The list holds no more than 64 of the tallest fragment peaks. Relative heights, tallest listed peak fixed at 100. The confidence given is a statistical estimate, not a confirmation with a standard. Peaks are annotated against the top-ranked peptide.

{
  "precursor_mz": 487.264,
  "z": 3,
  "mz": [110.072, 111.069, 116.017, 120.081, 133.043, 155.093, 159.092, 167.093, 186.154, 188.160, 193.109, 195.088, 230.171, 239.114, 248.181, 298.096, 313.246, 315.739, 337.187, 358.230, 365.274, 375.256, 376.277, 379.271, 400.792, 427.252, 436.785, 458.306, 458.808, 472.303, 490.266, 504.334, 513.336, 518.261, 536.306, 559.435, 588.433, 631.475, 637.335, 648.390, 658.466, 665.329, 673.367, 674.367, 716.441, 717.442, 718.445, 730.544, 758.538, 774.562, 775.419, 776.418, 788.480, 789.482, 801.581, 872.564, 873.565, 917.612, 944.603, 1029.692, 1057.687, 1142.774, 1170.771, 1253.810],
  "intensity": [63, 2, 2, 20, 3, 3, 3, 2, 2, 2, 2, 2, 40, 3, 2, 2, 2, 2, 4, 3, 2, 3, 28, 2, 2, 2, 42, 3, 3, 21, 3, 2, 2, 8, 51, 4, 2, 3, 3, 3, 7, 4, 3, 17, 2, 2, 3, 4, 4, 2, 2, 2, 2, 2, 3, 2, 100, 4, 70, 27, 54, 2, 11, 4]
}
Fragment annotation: 376.277: y(1), 504.334: y(2), 648.390: y(4), 358.230: b(1), 518.261: b(2), 665.329: b(3), 490.266: a(2), 637.335: a(3), 120.081: imm. F, 133.043: imm. C(cam), 230.171: intact tag
Sequence: (+229.16)-QC(+57.02)FFGSQK(+229.16)
Assignment confidence: 90%
Mods: a TMT 6/10/11-plex tag on the N-terminus, carbamidomethylation on C2 and a TMT 6/10/11-plex tag on K8; Chemical formula: C60[13C]8H104N14[15N]2O17S; Matched intensity: 17%; Backbone bonds with an ion: 6 of 7; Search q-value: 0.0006; Source protein: Fibronectin type III domain-containing protein 3B (FNDC3B, Q53EP0); Residues: 427-434; Species: Homo sapiens; Measured neutral mass: 1458.770 Da; Order not shown by the fragments: G5-S6

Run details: In terms of species, the sample is from Homo sapiens. Sample conditions: strain: iPSC line with NKX2-1 GFP and SFTPC tdTomato reporters; material: iPSC-derived alveolar epithelial type 2 cells; genotype: doxycycline-inducible KRAS G12D in AAVS1; extract: whole proteome; tmt mix: doxycycline vs vehicle. Proteolysis: trypsin. The mass spectrometer used for acquisition was Q Exactive HF-X. Note that fragments of known charge are reported as if singly charged.